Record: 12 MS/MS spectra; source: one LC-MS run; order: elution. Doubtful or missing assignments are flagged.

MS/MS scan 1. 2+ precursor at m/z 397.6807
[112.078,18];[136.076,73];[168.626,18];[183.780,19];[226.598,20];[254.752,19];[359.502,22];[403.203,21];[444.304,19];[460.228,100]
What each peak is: y5 at 460.228 | Imm-Y at 136.076 | y4 at 403.203
Putative IDs: {"GGGYGGGNR": "more likely than not, 80%"}

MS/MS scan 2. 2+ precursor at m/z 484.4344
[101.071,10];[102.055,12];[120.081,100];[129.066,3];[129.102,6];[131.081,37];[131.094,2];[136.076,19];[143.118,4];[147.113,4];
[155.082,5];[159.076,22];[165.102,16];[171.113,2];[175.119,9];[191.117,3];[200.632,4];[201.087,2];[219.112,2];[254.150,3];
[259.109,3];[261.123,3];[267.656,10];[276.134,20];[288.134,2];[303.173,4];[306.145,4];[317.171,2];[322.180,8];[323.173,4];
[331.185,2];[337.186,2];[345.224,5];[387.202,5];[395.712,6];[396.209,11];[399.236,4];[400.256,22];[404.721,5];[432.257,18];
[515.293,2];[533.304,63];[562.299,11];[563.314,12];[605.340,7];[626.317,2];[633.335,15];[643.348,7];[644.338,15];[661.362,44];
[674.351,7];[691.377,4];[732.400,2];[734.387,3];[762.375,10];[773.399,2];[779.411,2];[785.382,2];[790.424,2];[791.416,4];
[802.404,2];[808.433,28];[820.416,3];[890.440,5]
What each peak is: none made
Putative IDs: none found
Part of the spectrum fits: IREYAEQYPGVK, charge 3, m/z 484.92; its peaks: y1 at 147.113 | b3 at 399.236 | y4 at 400.256 | b4 at 562.299 | b5 at 633.335 | y6 at 691.377 | b6 at 762.375 | y7 at 820.416 | b7 at 890.440

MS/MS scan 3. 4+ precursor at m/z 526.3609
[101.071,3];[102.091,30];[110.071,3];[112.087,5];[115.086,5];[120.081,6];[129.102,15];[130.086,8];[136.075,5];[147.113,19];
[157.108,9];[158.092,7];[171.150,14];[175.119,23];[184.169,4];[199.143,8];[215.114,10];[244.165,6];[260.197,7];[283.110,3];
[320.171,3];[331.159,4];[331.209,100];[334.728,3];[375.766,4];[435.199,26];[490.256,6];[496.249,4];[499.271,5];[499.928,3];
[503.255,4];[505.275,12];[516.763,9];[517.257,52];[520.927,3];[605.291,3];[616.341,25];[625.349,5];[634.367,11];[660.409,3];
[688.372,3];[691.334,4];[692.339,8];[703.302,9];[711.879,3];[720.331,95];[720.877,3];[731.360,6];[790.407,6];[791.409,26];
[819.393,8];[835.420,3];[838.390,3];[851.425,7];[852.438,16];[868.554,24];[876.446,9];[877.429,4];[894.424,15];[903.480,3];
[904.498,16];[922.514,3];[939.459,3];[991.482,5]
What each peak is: none made
Putative IDs: no peptide assigned
Part of the spectrum fits: RYDLGDVGR, charge 2, m/z 525.77; its peaks: y1 at 175.119 | b2 at 320.171 | y3 at 331.209 | b3 at 435.199 | y5 at 503.255 | y6 at 616.341 | b6 at 720.331

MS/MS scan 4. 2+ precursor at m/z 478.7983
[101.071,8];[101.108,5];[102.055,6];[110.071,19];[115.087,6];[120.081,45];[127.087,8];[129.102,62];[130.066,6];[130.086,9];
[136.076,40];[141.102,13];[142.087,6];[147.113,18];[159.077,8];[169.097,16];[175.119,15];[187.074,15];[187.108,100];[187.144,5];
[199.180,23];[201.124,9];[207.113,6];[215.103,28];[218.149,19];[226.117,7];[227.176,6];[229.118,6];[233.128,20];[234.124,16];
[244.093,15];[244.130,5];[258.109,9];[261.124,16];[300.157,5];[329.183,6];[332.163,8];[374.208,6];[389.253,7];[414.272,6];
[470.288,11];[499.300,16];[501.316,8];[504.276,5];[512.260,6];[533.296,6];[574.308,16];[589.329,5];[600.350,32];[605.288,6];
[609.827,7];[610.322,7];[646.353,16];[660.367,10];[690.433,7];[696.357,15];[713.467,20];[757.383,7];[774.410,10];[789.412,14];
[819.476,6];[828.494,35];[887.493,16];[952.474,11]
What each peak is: none made
Putative IDs: none found

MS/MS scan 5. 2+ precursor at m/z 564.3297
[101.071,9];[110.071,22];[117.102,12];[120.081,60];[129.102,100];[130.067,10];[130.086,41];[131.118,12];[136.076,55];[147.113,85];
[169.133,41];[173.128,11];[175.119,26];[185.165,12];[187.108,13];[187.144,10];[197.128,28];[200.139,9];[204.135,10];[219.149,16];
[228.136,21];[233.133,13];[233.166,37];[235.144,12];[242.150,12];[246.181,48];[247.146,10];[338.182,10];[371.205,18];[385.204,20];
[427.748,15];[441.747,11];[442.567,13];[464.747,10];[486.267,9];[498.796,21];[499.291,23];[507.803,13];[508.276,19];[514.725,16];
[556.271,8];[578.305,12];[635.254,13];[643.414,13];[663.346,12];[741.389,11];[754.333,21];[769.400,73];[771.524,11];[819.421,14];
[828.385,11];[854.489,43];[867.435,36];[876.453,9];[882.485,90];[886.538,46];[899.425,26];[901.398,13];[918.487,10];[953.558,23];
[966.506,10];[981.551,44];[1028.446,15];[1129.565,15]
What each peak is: y1-18 at 129.102 | b7 at 882.485 | y1 at 147.113 | b6 at 769.400 | y2 at 246.181 | b8 at 981.551 | a7 at 854.489 | y1-17 at 130.086 | a8 at 953.558 | b6^2+ at 385.204 | a2 at 173.128 | b7^2+ at 441.747 | b4 at 486.267
Putative IDs: {"LSREPWIVK": "about even, 50%"}

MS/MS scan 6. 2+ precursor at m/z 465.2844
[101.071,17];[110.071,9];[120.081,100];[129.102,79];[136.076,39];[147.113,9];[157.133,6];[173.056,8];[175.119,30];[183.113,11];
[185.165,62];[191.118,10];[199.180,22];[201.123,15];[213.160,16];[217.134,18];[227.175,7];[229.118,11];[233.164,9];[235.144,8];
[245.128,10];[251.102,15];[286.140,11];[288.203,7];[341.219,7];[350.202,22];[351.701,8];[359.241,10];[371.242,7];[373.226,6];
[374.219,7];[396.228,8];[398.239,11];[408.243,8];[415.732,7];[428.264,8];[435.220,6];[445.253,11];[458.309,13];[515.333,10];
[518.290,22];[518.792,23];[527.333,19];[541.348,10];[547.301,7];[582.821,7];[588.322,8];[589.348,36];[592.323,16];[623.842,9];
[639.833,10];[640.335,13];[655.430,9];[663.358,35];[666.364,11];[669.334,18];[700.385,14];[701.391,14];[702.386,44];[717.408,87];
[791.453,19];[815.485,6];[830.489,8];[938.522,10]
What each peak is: y6 at 717.408 | a2 at 185.165 | y5 at 589.348 | y1 at 175.119 | Imm-Q at 101.071 | b2 at 213.160 | y6-17 at 700.385 | y4 at 458.309 | y3 at 359.241 | y7 at 830.489 | b3 at 341.219 | y2 at 288.203
Putative IDs: {"VIQMVAIR": "almost certain, 99%"}
Mass error: +1.5 ppm | Order not shown by the fragments: none
Likely interfering peptide: LDGAPFKAFAAQR, charge 3, m/z 464.59; its peaks: b2 at 229.118 | b3 at 286.140 | y4 at 445.253 | y5 at 592.323 | y6 at 663.358 | y7 at 791.453 | y8 at 938.522

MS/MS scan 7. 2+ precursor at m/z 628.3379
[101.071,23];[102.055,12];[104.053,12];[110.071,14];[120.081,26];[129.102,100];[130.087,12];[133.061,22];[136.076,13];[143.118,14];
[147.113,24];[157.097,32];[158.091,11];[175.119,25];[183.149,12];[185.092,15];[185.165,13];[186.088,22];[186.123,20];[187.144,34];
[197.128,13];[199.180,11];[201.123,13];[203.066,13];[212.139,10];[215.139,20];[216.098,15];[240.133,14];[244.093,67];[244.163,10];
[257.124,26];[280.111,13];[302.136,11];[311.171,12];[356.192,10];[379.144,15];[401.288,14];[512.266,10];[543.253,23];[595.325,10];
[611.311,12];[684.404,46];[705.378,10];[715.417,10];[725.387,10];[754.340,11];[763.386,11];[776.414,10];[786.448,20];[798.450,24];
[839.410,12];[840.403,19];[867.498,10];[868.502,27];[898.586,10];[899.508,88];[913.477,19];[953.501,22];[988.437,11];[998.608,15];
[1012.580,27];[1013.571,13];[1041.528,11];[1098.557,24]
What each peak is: b2 at 244.093 | y6 at 684.404 | y9 at 1012.580 | y1 at 175.119 | y7 at 798.450 | Imm-Q at 101.071 | a2 at 216.098 | y1-17 at 158.091
Putative IDs: {"DQITNPLDAIR": "highly likely, 85%"}
Mass error: +3.5 ppm | Order not shown by the fragments: D1-Q2, I3-T4, P6-I10

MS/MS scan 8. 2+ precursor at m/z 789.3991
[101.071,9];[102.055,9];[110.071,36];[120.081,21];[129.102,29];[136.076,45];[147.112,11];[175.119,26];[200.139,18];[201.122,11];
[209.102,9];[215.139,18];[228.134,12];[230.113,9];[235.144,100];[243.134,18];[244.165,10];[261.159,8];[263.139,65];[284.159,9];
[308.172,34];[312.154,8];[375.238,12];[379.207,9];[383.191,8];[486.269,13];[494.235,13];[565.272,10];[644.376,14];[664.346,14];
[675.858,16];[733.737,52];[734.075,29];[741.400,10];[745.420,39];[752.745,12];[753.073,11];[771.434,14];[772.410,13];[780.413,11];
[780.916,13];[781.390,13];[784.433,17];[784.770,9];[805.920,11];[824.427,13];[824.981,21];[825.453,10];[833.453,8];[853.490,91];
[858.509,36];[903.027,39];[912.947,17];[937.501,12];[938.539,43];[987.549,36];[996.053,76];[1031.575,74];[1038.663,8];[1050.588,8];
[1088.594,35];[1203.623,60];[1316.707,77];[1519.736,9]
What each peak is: y9 at 1031.575 | b11 at 1203.623 | y1-18 at 129.102 | b2 at 215.139 | y4-17 at 486.269 | y1 at 147.112 | Imm-Q at 101.071 | b3-18 at 312.154 | y2 at 261.159
Putative IDs: {"TLDGC(cam)STVQIKNNK": "about even, 40%"}

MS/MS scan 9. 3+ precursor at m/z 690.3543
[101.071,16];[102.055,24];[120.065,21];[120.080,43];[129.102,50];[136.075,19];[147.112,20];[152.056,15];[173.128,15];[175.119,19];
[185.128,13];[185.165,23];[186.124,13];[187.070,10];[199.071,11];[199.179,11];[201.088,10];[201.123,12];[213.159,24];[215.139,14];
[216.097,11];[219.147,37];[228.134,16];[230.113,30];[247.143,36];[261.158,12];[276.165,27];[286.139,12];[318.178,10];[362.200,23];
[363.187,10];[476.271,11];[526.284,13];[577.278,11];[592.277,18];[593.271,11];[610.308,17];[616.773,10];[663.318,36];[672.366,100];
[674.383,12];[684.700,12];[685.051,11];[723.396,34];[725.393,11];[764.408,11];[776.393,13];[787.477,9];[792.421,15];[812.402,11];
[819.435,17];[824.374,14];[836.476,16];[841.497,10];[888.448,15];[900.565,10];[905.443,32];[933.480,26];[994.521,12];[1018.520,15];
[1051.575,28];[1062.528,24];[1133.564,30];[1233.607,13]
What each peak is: none made
Putative IDs: unassigned
Part of the spectrum fits: RPMPQLISQIELAAMQDK, charge 3, m/z 690.37; its peaks: y1 at 147.112 | y5 at 592.277 | y6 at 663.318 | b6 at 723.396 | y7 at 776.393 | b7 at 836.476 | y8 at 905.443 | y9 at 1018.520 | b9 at 1051.575 | y11 at 1233.607

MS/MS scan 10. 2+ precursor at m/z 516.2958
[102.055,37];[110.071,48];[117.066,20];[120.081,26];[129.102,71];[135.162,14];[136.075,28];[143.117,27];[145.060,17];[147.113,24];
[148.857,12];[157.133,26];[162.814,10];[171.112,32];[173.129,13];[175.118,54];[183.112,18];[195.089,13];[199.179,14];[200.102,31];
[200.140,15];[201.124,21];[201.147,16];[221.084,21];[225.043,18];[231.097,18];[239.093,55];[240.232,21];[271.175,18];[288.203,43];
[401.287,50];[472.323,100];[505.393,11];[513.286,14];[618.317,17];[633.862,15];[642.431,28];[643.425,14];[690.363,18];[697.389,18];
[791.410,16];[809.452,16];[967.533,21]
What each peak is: y4 at 472.323 | y1 at 175.118 | y3 at 401.287 | y2 at 288.203 | Imm-E at 102.055 | y2-17 at 271.175
Putative IDs: {"KSNTEAIIR": "more likely than not, 70%"}

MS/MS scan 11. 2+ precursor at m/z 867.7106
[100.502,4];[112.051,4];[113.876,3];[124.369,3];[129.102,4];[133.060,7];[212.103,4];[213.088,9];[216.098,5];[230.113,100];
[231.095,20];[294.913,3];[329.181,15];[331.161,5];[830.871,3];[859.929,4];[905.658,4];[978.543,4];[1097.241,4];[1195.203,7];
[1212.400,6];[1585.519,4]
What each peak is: none made
Putative IDs: not identified

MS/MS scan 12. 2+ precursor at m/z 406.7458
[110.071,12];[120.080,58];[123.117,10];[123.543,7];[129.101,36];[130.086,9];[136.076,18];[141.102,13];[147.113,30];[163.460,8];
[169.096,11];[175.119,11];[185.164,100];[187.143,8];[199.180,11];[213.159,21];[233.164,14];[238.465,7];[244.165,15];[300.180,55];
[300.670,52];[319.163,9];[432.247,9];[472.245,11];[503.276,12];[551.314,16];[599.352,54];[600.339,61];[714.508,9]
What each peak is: none made
Putative IDs: unassigned

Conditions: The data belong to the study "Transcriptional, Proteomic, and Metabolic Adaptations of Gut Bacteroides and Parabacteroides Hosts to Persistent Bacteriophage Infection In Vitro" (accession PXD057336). Proteins were cut into peptides with trypsin. Fragmentation: HCD; instrument: Orbitrap Exploris 480.